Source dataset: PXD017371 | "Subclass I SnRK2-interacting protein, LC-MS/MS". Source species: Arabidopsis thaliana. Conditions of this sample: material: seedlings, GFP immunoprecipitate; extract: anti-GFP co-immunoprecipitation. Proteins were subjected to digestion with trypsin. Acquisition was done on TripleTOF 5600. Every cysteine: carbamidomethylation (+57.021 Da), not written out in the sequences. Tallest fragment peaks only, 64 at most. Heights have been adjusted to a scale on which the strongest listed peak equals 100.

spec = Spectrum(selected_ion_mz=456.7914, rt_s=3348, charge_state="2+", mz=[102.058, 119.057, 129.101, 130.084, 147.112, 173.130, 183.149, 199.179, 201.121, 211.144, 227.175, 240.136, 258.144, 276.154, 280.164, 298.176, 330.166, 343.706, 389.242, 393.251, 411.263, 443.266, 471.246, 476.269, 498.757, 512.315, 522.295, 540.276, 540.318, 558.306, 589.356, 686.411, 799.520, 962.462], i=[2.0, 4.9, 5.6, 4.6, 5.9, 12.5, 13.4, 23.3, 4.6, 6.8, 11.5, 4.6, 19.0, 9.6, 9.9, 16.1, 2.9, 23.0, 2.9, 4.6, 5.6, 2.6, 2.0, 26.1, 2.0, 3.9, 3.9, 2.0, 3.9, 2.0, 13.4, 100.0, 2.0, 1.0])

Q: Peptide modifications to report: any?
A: Modifications to report: none.

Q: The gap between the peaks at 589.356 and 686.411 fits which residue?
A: Observed 97.055, residue mass 97.053, matched to proline (P).

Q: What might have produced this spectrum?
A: LLPISLEK
Match probability: 0.99

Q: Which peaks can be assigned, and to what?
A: 147.112 [y1], 276.154 [y2], 389.242 [y3], 476.269 [y4], 589.356 [y5], 686.411 [y6], 343.706 [y6²⁺], 227.175 [b2], 129.101 [y1-H2O], 130.084 [y1-NH3], 258.144 [y2-H2O], 199.179 [a2], 173.130 [int(IS-CO)], 183.149 [int(LP-CO)], 201.121 [int(IS)], 211.144 [int(LP)], 280.164 [int(PIS-H2O)], 298.176 [int(PIS)], 330.166 [int(SLE)]

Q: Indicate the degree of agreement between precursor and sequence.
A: The mass error is -1.0 ppm, as the calculated m/z is 456.7919.

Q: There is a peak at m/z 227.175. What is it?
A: At m/z 227.175 the ion is b2, which denotes the first 2 residues (LL), charge 1+.

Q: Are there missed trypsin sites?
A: None were missed.